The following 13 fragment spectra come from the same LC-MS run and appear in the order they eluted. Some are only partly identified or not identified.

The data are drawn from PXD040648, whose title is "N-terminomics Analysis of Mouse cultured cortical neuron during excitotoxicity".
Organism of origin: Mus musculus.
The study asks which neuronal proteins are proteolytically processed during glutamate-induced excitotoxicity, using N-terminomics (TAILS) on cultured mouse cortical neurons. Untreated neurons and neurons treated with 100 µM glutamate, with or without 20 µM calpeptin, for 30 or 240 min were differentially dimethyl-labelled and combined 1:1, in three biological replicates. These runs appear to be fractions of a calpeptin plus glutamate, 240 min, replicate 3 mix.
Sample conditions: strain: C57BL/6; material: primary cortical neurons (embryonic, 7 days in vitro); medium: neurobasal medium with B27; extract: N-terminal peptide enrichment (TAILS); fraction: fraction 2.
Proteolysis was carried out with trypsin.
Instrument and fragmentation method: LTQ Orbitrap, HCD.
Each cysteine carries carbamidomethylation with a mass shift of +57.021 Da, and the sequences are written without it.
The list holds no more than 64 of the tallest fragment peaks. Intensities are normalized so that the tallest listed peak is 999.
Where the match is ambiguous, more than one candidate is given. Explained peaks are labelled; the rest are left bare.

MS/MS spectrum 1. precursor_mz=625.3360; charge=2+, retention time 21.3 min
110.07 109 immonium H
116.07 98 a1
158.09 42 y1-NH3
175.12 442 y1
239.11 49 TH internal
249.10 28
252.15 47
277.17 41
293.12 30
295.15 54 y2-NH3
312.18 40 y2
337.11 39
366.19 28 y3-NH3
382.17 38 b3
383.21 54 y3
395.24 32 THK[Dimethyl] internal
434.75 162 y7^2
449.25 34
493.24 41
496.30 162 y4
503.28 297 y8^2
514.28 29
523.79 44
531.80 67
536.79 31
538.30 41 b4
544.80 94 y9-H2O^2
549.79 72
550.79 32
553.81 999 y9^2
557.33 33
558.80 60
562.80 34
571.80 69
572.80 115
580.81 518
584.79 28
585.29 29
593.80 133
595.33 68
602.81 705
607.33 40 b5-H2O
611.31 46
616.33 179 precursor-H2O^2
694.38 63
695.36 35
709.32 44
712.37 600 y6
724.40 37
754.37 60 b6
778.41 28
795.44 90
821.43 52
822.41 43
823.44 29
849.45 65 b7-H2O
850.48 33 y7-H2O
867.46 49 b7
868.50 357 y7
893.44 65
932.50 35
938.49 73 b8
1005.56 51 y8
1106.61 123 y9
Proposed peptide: [Dimethyl]-DTHK[Dimethyl]SEIAHR (confidence 0.90)
Elemental formula: C53H88N18O17; Calculated mass: 1248.6575 Da; Share of listed intensity explained: 60%; Cleavages seen: 8 of 9; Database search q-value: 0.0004; Protein: Albumin (ALB, P02769); Position in protein: 25-34; Precursor neutral mass: 1248.657 Da

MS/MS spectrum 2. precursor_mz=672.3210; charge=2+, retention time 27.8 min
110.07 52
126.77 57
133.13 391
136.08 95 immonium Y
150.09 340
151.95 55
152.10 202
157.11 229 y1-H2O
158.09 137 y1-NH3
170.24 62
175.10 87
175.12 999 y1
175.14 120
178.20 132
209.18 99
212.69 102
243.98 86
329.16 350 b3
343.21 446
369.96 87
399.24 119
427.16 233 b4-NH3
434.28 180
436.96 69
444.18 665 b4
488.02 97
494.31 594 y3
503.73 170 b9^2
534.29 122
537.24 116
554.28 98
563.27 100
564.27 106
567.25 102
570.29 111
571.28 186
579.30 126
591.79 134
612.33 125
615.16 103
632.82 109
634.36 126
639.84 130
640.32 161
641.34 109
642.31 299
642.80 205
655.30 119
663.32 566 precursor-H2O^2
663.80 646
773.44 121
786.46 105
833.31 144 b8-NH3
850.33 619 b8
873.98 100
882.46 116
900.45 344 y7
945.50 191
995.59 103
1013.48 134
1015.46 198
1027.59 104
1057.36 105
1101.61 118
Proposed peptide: RGDDSFGDK[Dimethyl]YR (confidence 0.90)
Elemental formula: C57H86N18O20; Calculated mass: 1342.6266 Da; Share of listed intensity explained: 41%; Cleavages seen: 5 of 10; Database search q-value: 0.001; Protein: Eukaryotic translation initiation factor 4B (Eif4b, Q8BGD9); Position in protein: 215-225; Precursor neutral mass: 1342.627 Da

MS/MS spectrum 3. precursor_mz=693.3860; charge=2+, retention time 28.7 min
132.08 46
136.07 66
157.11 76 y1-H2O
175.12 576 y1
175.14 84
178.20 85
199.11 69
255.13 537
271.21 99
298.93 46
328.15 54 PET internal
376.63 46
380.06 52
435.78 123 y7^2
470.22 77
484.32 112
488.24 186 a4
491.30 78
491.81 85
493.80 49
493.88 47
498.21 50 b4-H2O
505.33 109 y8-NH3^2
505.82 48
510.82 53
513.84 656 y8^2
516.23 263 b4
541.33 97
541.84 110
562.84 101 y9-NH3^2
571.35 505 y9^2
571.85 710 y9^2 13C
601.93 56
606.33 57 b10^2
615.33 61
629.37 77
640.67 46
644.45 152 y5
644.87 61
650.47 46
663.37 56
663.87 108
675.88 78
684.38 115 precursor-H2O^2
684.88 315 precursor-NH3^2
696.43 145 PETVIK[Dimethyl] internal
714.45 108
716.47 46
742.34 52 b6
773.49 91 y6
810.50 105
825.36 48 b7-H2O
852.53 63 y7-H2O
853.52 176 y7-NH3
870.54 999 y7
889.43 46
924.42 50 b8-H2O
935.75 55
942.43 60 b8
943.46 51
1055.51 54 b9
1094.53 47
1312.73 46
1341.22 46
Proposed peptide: EDDK[Dimethyl]PETVIK[Dimethyl]R (confidence 0.90)
Elemental formula: C60H104N16O21; Calculated mass: 1384.7562 Da; Share of listed intensity explained: 66%; Cleavages seen: 8 of 10; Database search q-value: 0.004; Protein: GTP:AMP phosphotransferase AK3, mitochondrial (Ak3, Q9WTP7); Position in protein: 162-172; Precursor neutral mass: 1384.757 Da

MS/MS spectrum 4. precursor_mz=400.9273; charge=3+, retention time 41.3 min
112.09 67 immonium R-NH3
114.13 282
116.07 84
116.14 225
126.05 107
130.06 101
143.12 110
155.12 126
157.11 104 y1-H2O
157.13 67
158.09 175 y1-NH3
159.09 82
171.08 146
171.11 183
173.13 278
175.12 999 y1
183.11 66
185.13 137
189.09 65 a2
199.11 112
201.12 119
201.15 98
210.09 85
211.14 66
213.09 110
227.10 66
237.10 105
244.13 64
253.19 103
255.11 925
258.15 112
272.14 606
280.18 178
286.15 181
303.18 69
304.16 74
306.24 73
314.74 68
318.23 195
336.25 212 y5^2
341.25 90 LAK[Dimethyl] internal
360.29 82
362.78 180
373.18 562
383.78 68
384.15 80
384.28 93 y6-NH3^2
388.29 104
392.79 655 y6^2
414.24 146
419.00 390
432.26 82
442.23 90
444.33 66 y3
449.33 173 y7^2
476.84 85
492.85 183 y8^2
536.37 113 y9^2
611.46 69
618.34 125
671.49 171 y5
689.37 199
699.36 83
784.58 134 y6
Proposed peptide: ESSILAK[Dimethyl]LK[Dimethyl]R (confidence 0.90)
Elemental formula: C54H101N15O15; Calculated mass: 1199.7602 Da; Share of listed intensity explained: 30%; Cleavages seen: 7 of 9; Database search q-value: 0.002; Protein: AP-2 complex subunit alpha-1 (Ap2a1, P17426); Position in protein: 609-618; Precursor neutral mass: 1199.760 Da

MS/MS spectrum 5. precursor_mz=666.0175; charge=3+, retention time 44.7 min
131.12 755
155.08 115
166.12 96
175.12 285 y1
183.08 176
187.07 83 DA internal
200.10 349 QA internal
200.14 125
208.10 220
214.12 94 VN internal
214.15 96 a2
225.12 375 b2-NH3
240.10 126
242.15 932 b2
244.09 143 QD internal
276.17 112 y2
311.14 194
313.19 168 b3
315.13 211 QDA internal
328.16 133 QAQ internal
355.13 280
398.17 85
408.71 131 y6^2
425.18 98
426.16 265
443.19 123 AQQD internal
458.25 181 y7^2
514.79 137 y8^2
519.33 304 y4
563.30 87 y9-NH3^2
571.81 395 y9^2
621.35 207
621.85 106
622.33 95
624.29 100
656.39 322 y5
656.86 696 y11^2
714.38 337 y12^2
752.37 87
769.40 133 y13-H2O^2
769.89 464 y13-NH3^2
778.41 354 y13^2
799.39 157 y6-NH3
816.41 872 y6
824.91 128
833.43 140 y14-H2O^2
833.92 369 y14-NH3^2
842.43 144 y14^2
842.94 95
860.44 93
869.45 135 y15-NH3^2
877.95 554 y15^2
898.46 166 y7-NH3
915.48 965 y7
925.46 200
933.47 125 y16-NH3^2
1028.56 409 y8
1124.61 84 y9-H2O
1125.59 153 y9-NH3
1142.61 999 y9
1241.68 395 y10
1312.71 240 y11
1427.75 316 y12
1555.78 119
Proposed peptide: LQAQQDAVNIVCHSK[Dimethyl]TR (confidence 0.90)
Elemental formula: C83H142N28O27S; Calculated mass: 1995.0320 Da; Share of listed intensity explained: 77%; Cleavages seen: 14 of 16; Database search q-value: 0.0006; Protein: 26S proteasome non-ATPase regulatory subunit 4 (Psmd4, O35226); Position in protein: 26-42; Precursor neutral mass: 1995.031 Da

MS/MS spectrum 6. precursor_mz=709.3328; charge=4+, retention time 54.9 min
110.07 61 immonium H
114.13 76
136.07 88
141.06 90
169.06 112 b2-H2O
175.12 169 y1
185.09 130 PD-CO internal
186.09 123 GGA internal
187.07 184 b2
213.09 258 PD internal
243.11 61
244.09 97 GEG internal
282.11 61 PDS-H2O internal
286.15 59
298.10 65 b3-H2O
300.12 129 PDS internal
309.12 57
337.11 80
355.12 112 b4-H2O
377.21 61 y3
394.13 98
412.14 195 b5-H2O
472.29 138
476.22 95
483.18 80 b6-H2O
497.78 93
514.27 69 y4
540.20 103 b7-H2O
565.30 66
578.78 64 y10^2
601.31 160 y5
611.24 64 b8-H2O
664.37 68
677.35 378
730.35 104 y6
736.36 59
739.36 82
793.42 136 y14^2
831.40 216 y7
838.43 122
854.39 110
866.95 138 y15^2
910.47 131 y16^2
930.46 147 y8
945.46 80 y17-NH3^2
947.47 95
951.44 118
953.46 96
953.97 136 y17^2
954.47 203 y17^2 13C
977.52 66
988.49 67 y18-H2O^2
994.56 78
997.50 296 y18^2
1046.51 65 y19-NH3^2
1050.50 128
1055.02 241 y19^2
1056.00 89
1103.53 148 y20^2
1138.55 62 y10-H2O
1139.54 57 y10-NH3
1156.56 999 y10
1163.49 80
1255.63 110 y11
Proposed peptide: EGEGGAGAPDSSSFSSK[Dimethyl]VPEVTESHTTR (confidence 0.85)
Elemental formula: C117H184N34O48; Calculated mass: 2833.3002 Da; Share of listed intensity explained: 69%; Cleavages seen: 17 of 27; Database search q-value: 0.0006; Protein: Microtubule-associated protein 1A (Map1a, Q9QYR6); Position in protein: 1888-1915; Precursor neutral mass: 2833.302 Da

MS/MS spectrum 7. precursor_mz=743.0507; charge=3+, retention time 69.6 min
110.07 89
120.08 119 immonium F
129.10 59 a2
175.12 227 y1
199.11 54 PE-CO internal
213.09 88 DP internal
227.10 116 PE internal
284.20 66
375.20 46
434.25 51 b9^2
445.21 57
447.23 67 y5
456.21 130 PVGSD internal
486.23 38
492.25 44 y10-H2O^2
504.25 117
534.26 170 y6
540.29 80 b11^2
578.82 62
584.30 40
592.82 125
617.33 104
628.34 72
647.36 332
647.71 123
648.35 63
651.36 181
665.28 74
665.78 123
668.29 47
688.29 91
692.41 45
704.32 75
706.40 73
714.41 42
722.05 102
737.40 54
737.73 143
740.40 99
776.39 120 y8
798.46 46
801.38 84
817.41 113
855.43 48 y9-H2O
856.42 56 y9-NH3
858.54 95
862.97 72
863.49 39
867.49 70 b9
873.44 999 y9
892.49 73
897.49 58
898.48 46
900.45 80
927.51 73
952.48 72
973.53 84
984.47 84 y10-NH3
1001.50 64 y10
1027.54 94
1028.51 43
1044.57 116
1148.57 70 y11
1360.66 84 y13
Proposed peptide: VGVK[Dimethyl]PVGSDPDFQPELSGAGSR (confidence 0.25)
Precursor neutral mass: 2226.130 Da

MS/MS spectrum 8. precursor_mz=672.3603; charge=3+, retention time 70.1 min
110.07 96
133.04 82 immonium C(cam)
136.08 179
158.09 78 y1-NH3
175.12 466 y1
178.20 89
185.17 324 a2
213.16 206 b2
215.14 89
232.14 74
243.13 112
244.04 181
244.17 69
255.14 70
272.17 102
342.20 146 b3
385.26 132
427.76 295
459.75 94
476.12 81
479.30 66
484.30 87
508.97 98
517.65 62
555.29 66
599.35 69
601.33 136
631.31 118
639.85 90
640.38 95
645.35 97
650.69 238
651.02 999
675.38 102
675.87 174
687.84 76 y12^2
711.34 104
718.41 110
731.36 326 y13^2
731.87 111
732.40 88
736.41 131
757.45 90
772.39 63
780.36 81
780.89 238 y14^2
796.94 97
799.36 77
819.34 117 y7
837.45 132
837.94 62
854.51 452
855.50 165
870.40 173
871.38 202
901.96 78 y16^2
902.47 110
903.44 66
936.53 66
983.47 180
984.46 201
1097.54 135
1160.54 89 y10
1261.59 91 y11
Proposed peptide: VLELVSITANK[Dimethyl]NTCPGDR (confidence 0.85)
Elemental formula: C85H147N25O29S; Calculated mass: 2014.0517 Da; Share of listed intensity explained: 25%; Cleavages seen: 9 of 17; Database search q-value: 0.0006; Protein: Serine hydroxymethyltransferase, mitochondrial (Shmt2, Q9CZN7); Position in protein: 399-416; Precursor neutral mass: 2014.059 Da

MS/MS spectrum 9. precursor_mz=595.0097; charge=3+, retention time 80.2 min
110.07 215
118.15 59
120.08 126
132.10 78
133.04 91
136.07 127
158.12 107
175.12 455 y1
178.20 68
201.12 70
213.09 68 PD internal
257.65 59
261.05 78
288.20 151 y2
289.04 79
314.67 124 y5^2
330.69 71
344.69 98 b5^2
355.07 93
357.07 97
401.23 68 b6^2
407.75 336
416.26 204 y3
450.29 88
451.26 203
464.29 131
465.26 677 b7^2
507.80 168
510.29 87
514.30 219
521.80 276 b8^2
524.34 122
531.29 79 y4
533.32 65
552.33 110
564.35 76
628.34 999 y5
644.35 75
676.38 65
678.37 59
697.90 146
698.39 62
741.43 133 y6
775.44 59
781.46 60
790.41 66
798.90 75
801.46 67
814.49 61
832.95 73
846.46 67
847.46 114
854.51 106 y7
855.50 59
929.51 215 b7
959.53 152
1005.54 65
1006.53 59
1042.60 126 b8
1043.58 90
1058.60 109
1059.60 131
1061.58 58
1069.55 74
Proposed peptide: DMK[Dimethyl]K[Dimethyl]ELQLIPDQLR (confidence 0.85)
Elemental formula: C79H139N21O23S; Calculated mass: 1782.0073 Da; Share of listed intensity explained: 44%; Cleavages seen: 9 of 13; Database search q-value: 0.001; Protein: Nuclear pore complex protein Nup88 (Nup88, Q8CEC0); Position in protein: 672-685; Precursor neutral mass: 1782.007 Da

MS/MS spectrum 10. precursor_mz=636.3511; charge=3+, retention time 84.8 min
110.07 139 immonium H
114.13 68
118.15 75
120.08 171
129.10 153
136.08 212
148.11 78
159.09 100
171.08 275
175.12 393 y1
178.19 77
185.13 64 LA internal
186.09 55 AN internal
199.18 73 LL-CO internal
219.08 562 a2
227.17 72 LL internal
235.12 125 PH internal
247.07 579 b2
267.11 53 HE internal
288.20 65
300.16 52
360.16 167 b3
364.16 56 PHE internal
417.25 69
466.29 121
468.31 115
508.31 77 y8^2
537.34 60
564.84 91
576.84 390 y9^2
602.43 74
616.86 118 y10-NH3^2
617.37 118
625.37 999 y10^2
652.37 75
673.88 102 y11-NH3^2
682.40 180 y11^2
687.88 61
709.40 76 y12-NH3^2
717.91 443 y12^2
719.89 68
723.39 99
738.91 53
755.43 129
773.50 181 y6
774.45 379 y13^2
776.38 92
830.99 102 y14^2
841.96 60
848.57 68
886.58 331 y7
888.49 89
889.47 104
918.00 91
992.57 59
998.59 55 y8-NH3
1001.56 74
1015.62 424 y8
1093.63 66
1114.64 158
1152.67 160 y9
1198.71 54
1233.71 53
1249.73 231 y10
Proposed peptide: DMLLANPHELSLLK[Dimethyl]ER (confidence 0.80)
Precursor neutral mass: 1906.031 Da

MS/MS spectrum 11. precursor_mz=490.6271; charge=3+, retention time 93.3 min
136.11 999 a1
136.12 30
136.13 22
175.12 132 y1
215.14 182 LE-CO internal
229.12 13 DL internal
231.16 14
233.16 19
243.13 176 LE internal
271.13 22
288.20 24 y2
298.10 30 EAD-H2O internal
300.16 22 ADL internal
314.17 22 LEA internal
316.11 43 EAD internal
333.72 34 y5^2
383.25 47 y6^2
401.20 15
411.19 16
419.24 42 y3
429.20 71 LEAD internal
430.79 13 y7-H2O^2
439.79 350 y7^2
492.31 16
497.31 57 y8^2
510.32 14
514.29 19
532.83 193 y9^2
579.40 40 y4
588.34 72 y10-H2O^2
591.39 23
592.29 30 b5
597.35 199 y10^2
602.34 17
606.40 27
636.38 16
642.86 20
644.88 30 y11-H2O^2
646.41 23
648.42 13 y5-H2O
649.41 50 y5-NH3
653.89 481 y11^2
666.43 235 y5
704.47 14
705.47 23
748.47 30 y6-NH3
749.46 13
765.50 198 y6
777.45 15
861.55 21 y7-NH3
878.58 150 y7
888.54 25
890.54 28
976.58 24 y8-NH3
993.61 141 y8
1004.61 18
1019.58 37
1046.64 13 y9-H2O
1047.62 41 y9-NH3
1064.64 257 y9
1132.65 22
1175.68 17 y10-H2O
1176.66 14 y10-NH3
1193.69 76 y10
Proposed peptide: [Dimethyl:2H(4)]-MLEADLVSK[Dimethyl:2H(4)]MLR (confidence 0.90)
Elemental formula: C64H108[2H]8N16O18S2; Calculated mass: 1468.8597 Da; Share of listed intensity explained: 90%; Cleavages seen: 11 of 11; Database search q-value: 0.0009; Protein: Tudor domain-containing protein 7 (Tdrd7, Q8K1H1); Position in protein: 1-12; Precursor neutral mass: 1468.859 Da

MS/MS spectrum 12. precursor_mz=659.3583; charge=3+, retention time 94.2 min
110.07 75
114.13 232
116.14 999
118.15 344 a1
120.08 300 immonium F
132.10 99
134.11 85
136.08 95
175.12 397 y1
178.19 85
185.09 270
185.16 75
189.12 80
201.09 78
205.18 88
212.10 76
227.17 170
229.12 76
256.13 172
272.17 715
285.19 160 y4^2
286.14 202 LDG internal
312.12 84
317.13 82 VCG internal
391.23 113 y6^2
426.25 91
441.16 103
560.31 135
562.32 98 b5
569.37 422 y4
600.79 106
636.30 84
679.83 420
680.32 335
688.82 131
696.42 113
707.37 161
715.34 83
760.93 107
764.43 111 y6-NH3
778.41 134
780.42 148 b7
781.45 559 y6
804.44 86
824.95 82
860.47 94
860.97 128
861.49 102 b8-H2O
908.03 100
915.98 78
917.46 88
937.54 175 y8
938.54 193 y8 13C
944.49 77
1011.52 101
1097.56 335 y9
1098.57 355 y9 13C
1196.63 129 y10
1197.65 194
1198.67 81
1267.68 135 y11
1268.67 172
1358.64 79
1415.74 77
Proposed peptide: [Dimethyl:2H(4)]-ILDGMFAVCGVPDSK[Dimethyl:2H(4)]FR (confidence 0.90)
Elemental formula: C89H134[2H]8N22O24S2; Calculated mass: 1975.0511 Da; Share of listed intensity explained: 38%; Cleavages seen: 8 of 16; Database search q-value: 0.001; Protein: Histidine--tRNA ligase, cytoplasmic (Hars1, Q61035); Position in protein: 216-232; Precursor neutral mass: 1975.053 Da

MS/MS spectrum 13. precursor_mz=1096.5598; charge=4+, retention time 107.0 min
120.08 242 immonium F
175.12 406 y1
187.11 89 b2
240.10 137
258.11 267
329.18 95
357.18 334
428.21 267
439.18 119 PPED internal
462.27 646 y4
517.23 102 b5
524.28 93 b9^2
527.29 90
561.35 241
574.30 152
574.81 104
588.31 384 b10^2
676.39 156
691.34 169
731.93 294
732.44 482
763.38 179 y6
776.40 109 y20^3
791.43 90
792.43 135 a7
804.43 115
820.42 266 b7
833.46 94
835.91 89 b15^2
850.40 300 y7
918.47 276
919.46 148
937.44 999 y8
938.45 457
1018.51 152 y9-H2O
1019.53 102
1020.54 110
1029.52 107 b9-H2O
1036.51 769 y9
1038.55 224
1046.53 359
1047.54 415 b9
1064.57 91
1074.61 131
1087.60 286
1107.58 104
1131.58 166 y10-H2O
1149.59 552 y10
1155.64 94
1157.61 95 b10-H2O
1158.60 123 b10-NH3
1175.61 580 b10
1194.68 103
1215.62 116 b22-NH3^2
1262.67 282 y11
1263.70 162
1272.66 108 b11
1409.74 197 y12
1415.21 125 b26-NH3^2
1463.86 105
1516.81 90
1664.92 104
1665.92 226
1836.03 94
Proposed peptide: [Dimethyl]-TGSNEFK[Dimethyl]LNQPPEDGISSVK[Dimethyl]FSPNTSQFLLVSSWDTSVR (confidence 0.40)
Precursor neutral mass: 4382.210 Da